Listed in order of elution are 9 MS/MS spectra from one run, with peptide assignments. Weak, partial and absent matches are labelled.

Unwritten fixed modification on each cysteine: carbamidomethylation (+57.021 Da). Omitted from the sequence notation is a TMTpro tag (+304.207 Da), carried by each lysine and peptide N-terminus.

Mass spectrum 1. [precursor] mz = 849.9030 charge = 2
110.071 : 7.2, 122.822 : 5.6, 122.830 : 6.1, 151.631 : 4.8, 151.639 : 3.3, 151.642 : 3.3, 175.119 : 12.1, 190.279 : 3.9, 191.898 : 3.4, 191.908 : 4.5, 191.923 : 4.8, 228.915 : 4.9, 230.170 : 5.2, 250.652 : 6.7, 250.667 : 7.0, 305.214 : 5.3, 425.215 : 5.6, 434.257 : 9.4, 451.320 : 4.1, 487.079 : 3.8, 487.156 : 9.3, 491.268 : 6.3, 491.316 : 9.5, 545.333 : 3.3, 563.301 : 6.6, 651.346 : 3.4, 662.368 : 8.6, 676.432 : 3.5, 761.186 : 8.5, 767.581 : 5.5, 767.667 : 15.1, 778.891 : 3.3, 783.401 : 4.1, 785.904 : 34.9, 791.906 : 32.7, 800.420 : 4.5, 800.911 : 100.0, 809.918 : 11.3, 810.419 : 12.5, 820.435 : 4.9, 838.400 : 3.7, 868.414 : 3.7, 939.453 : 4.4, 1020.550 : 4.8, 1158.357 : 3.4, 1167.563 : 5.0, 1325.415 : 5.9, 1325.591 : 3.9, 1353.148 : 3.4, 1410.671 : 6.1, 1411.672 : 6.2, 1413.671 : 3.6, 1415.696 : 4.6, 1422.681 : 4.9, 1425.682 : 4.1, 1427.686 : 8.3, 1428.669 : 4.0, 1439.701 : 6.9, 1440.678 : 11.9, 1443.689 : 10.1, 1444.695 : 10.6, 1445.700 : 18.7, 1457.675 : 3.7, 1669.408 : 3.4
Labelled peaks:
- y1 +R, 175.12
- y3 +SY, 425.22
- b1 +E, 434.26
- b2 +E, 563.30
- b3 +V, 662.37
- b5 +AS, 820.44
- b7 +TV, 1020.55
- y8-H3PO4, 868.41
- y9-H3PO4, 939.45
- y11-H3PO4, 1167.56
- prec-H3PO4 2+, 800.91
- tag ion, 305.21
Potential peptides:
- EEVASTVSS[Phospho]SYR (0.65)
- EEVASTVS[Phospho]SSYR (0.25)
These differ only in where the modification sits.

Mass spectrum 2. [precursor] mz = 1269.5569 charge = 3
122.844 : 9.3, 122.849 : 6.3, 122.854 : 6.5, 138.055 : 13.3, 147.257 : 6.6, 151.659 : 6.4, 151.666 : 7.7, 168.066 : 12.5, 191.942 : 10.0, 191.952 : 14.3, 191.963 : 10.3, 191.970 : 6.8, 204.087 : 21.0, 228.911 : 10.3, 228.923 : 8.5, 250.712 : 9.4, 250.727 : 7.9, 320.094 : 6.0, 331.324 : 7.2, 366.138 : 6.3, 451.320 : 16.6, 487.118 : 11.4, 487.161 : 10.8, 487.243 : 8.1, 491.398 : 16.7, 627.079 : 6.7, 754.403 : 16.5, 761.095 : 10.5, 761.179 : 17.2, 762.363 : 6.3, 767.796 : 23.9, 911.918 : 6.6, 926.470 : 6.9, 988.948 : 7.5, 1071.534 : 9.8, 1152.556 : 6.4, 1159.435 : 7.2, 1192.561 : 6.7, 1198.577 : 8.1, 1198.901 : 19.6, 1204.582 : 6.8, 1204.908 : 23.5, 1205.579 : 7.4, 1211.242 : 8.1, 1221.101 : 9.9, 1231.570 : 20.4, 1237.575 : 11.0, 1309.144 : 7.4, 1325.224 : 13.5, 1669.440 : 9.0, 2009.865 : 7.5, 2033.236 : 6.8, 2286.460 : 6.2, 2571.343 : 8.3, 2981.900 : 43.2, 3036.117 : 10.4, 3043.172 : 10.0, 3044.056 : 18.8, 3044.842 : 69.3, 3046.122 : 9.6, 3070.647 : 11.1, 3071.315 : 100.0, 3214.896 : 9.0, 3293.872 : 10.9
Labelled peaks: nothing assigned
Potential peptides: none found

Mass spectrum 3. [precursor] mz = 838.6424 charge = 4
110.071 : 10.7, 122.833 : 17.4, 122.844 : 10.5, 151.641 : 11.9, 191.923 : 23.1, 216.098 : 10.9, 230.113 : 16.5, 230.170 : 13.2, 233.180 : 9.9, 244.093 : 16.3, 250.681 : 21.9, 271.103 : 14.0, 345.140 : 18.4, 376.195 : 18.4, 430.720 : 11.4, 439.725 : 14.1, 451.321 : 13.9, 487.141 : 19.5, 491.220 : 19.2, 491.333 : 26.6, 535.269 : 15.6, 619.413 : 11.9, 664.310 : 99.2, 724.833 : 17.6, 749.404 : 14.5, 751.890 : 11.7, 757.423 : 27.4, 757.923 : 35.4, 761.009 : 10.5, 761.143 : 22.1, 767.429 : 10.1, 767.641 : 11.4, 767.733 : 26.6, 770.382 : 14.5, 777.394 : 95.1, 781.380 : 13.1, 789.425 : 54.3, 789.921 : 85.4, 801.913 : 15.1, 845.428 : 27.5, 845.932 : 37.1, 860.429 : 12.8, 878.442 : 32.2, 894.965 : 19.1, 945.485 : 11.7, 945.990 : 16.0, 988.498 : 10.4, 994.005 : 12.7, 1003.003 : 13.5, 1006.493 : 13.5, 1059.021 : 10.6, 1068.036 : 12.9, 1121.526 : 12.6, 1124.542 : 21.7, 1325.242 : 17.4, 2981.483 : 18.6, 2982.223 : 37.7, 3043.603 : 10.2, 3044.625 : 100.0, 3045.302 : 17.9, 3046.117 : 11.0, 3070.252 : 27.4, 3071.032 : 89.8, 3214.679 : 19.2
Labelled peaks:
- y3 +NSR, 376.20
- y4 +D, 491.22
- b2 +DD, 535.27
- b3 +E, 664.31
- b4 +I, 777.39
- b5 +T, 878.44
- b6 +Q, 1006.49
- b7 +D, 1121.53
- y12-H3PO4 2+, 801.91
- y13-H3PO4 2+, 845.43
- y14-H3PO4 2+, 894.97
- y15-H3PO4 2+, 945.49
- y18-H3PO4 2+, 1124.54
- b5-H2O, 860.43
- b6-H2O, 988.50
- a4, 749.40
- internal TQD, 345.14
- immonium H, 110.07
- y13-H3PO4 2+ isotope, 845.93
- y15-H3PO4 2+ isotope, 945.99
Potential peptides:
- DDEITQDENTVSTS[Phospho]LGHSKDDNSR (0.45)
- DDEITQDENTVSTSLGHS[Phospho]KDDNSR (0.25)
- DDEITQDENTVST[Phospho]SLGHSKDDNSR (0.20)
These differ only in where the modification sits.

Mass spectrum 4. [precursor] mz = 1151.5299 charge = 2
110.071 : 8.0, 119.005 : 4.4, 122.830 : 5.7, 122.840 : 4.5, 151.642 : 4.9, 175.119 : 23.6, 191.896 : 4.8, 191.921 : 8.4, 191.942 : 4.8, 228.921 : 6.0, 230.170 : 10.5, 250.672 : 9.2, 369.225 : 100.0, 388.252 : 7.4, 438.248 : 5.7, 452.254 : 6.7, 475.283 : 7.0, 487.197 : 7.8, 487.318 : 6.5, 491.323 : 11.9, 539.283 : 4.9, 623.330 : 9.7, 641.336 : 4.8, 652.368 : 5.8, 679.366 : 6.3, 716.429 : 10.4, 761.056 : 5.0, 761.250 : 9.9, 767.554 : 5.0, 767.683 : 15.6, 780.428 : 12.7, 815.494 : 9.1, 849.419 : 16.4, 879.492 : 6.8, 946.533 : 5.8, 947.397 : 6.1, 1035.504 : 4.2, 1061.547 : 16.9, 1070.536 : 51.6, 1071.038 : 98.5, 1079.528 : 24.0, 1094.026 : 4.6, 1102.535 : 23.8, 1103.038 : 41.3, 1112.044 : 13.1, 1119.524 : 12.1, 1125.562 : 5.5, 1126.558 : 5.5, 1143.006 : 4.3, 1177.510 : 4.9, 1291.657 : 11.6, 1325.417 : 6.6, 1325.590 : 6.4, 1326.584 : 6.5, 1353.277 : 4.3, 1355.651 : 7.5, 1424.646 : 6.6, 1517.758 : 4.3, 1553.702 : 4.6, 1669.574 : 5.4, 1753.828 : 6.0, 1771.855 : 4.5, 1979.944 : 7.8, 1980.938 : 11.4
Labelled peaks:
- y1 +R, 175.12
- y3 +PP, 369.23
- y8, 947.40
- b1 +M[Oxidation], 452.25
- b2 +S, 539.28
- b3 +L, 652.37
- b4 +Q, 780.43
- b5 +V, 879.49
- b7 +MD, 1125.56
- b9 +TE, 1355.65
- y4-H3PO4, 438.25
- y6-H3PO4, 623.33
- y8-H3PO4, 849.42
- y12-H3PO4, 1325.59
- y13-H3PO4, 1424.65
- b2-CH4SO, 475.28
- b4-CH4SO, 716.43
- b5-CH4SO, 815.49
- b6-CH4SO, 946.53
- b9-CH4SO, 1291.66
- b11-CH4SO, 1517.76
- prec-H3PO4 2+, 1102.54
- prec-CH4SO 2+, 1119.52
- prec-NH3 2+, 1143.01
- prec-H3PO4 2+ isotope, 1103.04
- b7 isotope, 1126.56
- y12-H3PO4 isotope, 1326.58
Potential peptides:
- M[Oxidation]SLQVMDTEPEGQS[Phospho]PPR (0.99)
Bonds covered: 9 of 16

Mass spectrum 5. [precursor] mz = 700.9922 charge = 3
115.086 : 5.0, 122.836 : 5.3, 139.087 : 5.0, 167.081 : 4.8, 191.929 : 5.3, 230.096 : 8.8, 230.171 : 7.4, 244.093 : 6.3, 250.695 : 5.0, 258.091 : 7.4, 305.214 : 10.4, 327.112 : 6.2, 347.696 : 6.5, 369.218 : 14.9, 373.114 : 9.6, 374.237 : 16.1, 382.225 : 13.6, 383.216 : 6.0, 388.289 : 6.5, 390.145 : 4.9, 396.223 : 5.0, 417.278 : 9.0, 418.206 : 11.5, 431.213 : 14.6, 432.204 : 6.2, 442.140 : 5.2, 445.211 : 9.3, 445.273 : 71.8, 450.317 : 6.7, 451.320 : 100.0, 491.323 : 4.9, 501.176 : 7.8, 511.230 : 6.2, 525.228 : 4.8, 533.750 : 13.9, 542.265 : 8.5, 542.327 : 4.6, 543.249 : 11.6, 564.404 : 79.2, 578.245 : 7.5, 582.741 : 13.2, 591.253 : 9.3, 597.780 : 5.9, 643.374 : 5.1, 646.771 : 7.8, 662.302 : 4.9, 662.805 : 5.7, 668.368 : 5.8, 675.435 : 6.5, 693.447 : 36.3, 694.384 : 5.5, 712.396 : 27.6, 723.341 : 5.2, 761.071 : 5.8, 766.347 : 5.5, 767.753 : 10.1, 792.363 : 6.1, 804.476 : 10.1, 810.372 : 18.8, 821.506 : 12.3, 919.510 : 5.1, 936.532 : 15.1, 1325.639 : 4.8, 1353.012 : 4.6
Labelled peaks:
- y1 +K, 451.32
- y2 +L, 564.40
- y3 +E, 693.45
- y4 +Q, 821.51
- y5 +D, 936.53
- b2 +S[Phospho]A, 543.25
- y3-H2O, 675.44
- y4-NH3, 804.48
- y5-NH3, 919.51
- b2-H3PO4, 445.27
- b3-H3PO4, 542.33
- b4-H3PO4, 643.37
- b4-H2O, 723.34
- b5-H3PO4, 810.37
- internal PC-CO, 230.10
- internal DQ, 244.09
- internal PC, 258.09
- internal PCDQ, 501.18
- tag ion, 305.21
Potential peptides:
- S[Phospho]APTS[Phospho]PCDQELK (0.98)
Bonds covered: 6 of 11

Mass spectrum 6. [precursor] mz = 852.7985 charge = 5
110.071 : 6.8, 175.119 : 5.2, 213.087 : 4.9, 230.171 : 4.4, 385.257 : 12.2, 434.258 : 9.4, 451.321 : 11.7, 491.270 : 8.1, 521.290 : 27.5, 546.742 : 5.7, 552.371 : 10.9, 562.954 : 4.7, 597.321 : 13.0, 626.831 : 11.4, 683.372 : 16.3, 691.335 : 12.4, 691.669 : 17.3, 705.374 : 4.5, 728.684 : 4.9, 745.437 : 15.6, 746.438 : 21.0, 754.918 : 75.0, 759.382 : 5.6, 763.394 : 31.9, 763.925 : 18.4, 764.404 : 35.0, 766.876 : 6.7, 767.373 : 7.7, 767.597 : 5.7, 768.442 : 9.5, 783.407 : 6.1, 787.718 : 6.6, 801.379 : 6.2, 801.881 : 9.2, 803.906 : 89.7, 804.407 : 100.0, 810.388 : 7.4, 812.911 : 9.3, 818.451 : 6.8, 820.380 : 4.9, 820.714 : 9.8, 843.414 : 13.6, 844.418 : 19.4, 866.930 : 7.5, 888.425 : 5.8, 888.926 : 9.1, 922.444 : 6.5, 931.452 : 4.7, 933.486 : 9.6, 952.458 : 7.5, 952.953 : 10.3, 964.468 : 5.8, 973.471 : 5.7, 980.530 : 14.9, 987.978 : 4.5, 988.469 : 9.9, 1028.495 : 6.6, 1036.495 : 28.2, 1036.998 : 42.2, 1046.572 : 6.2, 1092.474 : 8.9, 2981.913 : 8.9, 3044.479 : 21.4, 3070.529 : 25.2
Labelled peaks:
- y1 +K, 451.32
- y2 +T, 552.37
- y4 +SE, 768.44
- y6 +PD, 980.53
- y10 2+, 759.38
- y12 2+ +EE, 888.43
- y13 2+ +Q, 952.46
- y14 2+ +A, 987.98
- y15 2+ +P, 1036.50
- y15 3+, 691.34
- b2 +TD, 521.29
- b4 +PS, 705.37
- b5 +L, 818.45
- b6 +D, 933.49
- b7 +L, 1046.57
- b9-H3PO4 2+, 626.83
- b10-H3PO4 2+, 683.37
- b11-H3PO4 2+, 766.88
- b12-H3PO4 2+, 810.39
- b13-H3PO4 2+, 866.93
- b14-H3PO4 2+, 931.45
- immonium H, 110.07
- y15 3+ isotope, 691.67
- b11-H3PO4 2+ isotope, 767.37
- y12 2+ isotope, 888.93
- y13 2+ isotope, 952.95
- y15 2+ isotope, 1037.00
Potential peptides:
- TDPSLDLHS[Phospho]LS[Phospho]SIETQPAQEEHREDPDSETK (0.75)
- TDPSLDLHS[Phospho]LSS[Phospho]IETQPAQEEHREDPDSETK (0.25)
These differ only in where the modification sits.

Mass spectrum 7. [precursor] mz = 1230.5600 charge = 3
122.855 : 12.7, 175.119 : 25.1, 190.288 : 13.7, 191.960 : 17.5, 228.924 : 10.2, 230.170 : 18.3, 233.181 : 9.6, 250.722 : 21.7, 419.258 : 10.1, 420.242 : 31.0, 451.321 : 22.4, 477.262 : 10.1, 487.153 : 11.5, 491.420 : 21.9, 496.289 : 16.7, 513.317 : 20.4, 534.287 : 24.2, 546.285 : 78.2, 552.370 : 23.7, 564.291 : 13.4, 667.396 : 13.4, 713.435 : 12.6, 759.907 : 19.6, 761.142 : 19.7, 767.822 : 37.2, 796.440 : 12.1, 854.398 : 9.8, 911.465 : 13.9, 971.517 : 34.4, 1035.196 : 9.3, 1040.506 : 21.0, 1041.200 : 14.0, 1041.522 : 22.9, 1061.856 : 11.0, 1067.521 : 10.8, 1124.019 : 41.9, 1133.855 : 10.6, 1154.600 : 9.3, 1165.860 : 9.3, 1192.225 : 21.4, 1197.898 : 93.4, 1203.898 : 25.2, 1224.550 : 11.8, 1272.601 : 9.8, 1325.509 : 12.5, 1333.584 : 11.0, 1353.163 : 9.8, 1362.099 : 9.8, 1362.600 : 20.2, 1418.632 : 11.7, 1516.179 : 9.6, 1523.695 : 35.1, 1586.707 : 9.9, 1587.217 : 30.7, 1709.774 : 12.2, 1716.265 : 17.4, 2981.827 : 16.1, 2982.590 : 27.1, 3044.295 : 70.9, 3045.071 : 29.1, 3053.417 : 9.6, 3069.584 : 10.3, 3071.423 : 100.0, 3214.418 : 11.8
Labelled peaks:
- y1 +R, 175.12
- y4 +PQL, 513.32
- y6 +SL, 713.44
- y8 +EE, 971.52
- y11 +GED, 1272.60
- y20 2+, 1124.02
- y24 2+, 1333.58
- y25 2+ +G, 1362.10
- y26 2+ +L, 1418.63
- y28 2+ +PL, 1523.70
- b1 +D, 420.24
- b2 +G, 477.26
- b5 +S[Phospho]PL, 854.40
- y4-NH3, 496.29
- y30-H3PO4 2+, 1586.71
- b3-H3PO4, 546.29
- prec-H3PO4 3+, 1197.90
- prec-H2O 3+, 1224.55
- y25 2+ isotope, 1362.60
- y30-H3PO4 2+ isotope, 1587.22
Potential peptides:
- DGS[Phospho]PLLGGCSDSSGSLREEEGEDEESLPQLR (0.90)
Bonds covered: 12 of 30

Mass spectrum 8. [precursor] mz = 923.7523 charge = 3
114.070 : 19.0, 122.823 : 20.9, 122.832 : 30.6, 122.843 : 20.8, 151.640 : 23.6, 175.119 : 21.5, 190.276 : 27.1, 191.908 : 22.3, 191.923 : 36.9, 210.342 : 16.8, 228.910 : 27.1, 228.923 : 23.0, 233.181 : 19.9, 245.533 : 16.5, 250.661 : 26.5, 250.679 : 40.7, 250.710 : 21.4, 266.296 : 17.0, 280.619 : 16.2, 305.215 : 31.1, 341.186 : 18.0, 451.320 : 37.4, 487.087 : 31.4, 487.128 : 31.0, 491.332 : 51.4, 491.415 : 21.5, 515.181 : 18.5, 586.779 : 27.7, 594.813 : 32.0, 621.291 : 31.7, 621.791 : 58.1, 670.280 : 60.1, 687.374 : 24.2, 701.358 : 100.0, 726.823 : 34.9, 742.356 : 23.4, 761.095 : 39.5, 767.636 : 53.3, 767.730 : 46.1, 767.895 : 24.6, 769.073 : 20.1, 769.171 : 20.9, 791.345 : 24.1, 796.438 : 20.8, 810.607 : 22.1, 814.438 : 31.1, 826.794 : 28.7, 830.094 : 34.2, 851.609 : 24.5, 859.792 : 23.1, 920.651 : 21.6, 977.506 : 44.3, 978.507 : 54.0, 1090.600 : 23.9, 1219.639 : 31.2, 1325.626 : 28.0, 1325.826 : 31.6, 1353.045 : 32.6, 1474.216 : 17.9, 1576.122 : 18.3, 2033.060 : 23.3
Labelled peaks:
- y1 +R, 175.12
- y6, 701.36
- y7 +I, 814.44
- y8 +Y, 977.51
- y9 +I, 1090.60
- y10 +E, 1219.64
- b4, 687.37
- y7-H2O, 796.44
- b9-H3PO4 2+, 586.78
- b10-H3PO4 2+, 670.28
- b11-H3PO4 2+, 726.82
- b12-H3PO4 2+, 791.35
- tag ion, 305.22
- y8 isotope, 978.51
Potential peptides:
- HSSATES[Phospho]ADS[Phospho]IEIYIPEAQTR (0.45)
- HSSAT[Phospho]ESADS[Phospho]IEIYIPEAQTR (0.30)
- HS[Phospho]SATESADS[Phospho]IEIYIPEAQTR (0.05)
- something unlisted (0.20)
These differ only in where the modification sits.

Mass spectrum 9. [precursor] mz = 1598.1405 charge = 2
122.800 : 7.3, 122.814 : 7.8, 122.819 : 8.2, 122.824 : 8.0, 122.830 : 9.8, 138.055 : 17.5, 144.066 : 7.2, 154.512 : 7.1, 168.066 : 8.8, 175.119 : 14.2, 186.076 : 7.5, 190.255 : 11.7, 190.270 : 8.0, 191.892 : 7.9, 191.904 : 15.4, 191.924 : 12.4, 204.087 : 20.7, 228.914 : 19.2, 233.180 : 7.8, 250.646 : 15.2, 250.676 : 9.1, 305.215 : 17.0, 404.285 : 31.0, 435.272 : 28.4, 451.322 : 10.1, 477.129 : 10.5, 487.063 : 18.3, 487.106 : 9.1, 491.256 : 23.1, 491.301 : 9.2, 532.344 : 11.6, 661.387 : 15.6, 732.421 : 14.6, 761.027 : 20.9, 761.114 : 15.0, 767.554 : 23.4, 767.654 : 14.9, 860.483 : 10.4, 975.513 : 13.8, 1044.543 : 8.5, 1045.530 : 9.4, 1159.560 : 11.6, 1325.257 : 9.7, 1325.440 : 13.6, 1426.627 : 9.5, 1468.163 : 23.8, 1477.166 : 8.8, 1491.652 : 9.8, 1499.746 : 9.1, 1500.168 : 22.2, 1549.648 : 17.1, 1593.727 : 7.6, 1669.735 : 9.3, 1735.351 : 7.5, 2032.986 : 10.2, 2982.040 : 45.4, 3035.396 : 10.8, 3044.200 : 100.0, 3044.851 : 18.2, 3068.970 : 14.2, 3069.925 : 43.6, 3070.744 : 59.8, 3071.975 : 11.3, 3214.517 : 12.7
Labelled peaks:
- y1 +R, 175.12
- y3 +FL, 435.27
- y14, 1426.63
- b1 +V, 404.29
- b2 +Q, 532.34
- b3 +E, 661.39
- b4 +A, 732.42
- b5 +Q, 860.48
- b6 +D, 975.51
- b8-H3PO4, 1159.56
- tag ion, 305.22
Potential peptides:
- VQEAQDS[Phospho]DS[Phospho]DTEGGATGGEAEM[Oxidation]DFLR (0.55)
- VQEAQDS[Phospho]DSDT[Phospho]EGGATGGEAEM[Oxidation]DFLR (0.25)
- VQEAQDSDS[Phospho]DT[Phospho]EGGATGGEAEM[Oxidation]DFLR (0.10)
These differ only in where the modification sits.

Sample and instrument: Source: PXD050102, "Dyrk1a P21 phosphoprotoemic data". Source species: Mus musculus. Whole brains snap-frozen, trypsin-digested, fractionated by solid-phase extraction; phosphopeptides enriched by site-specific antibody immunoaffinity (protein A beads); LC-MS/MS on Orbitrap Fusion. Conditions of this sample: material: whole brain; time: postnatal day 21; extract: phosphopeptide immunoaffinity enrichment. Peptides were generated by digestion with trypsin. MS instrument: Orbitrap Fusion | fragmentation: HCD.